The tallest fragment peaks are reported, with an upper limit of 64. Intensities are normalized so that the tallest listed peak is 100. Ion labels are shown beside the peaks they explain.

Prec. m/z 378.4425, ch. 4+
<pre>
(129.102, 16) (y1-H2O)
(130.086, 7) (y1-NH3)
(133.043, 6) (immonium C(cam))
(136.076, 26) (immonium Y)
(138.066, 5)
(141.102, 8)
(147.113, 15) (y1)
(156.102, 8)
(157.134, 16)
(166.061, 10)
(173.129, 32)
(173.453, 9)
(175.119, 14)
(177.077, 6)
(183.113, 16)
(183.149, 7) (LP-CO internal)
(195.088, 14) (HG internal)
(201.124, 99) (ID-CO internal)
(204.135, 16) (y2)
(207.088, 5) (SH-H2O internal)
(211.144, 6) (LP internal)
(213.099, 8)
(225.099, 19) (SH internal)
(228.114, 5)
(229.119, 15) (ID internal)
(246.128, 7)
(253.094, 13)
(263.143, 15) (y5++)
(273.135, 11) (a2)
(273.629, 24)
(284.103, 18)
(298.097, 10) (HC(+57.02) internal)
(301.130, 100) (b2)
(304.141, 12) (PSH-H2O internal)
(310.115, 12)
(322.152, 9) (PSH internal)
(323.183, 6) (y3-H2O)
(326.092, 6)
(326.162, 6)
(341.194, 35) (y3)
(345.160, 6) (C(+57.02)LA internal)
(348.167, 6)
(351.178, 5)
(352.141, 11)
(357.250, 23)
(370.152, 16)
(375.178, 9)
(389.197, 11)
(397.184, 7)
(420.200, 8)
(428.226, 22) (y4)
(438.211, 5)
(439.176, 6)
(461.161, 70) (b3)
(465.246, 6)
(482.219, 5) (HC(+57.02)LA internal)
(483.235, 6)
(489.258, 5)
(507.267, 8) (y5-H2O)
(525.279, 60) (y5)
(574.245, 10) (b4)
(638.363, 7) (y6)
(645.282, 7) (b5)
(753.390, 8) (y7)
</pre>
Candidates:
1) YHC(+57.02)LAIDLPSHGK	0.99
Mods: carbamidomethylation on C3
Molecular formula: C67H103N19O19S
Mass error: +0.7 ppm
Cleavages seen: 11 of 12
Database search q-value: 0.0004
Observed mass: 1509.741 Da
Stretches of unproven order: Y1-H2

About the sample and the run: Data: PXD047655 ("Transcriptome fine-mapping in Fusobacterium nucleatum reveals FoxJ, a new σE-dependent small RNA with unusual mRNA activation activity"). This one is from Fusobacterium nucleatum subsp. nucleatum ATCC 23726. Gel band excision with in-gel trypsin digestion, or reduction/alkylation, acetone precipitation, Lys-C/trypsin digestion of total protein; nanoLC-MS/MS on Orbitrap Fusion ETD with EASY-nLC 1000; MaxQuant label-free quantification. Recorded for this sample: strain: ATCC 23726; material: cells; genome: NZ_CP028109.1. enzyme=trypsin. Mass spectrometer: Orbitrap Fusion. Fragmentation method: HCD.